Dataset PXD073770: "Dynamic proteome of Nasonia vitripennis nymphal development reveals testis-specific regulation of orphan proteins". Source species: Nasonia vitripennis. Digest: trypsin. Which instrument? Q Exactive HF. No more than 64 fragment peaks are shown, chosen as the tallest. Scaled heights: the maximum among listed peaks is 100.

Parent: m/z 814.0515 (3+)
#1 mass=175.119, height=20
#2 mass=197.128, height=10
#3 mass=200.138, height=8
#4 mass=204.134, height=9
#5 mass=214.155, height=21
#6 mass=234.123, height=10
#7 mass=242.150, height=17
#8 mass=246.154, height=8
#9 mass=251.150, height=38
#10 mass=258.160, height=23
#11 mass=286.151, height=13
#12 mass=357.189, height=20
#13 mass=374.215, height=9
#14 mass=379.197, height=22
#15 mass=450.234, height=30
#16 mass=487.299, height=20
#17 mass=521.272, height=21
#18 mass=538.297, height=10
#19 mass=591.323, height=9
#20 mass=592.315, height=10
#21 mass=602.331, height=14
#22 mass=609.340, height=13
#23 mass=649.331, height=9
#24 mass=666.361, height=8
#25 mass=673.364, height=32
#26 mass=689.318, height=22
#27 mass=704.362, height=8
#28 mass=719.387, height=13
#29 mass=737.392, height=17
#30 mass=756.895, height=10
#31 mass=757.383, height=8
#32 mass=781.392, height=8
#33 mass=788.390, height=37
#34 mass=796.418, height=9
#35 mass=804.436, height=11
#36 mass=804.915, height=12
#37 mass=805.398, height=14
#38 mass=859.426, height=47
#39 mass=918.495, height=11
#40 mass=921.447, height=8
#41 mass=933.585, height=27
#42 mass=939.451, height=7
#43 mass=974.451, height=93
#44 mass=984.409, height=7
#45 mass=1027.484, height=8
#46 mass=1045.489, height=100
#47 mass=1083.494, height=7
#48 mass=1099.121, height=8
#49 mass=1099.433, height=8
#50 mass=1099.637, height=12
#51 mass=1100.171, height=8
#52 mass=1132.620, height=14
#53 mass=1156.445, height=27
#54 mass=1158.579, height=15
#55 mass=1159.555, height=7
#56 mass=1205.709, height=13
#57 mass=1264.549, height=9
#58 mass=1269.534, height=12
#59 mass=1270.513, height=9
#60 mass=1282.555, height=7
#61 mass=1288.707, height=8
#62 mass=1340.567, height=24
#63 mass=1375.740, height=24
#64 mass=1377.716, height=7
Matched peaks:
175.119 → y1
197.128 → int(PV)
214.155 → int(LQ-CO)
242.150 → int(LQ)
246.154 → y2
357.189 → y3-NH3
374.215 → y3
379.197 → b4-NH3
450.234 → b5-NH3
487.299 → y4
521.272 → b6-NH3
538.297 → b6
591.323 → b7-H2O
592.315 → b7-NH3
602.331 → y5
609.340 → b7
649.331 → b8-NH3
666.361 → b8
673.364 → y6
719.387 → b9-H2O
737.392 → b9
788.390 → y7
859.426 → y8
921.447 → b11-H2O
939.451 → b11
974.451 → y9
1027.484 → y10-H2O
1045.489 → y10
1158.579 → y11
1264.549 → b15-H2O
1282.555 → b15
Peptide: QPVAAAAGASDGDGNLADADADLQAR, probability 0.99
Elemental formula: C98H158N32O41
Calculated monoisotopic mass: 2439.1262 Da
Mass error: +2.6 ppm
Share of listed intensity explained: 60%
Bonds covered: 16 of 25
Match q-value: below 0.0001
Protein: Charged multivesicular body protein 2a (A0A7M7QVC9)
Protein's organism: Nasonia vitripennis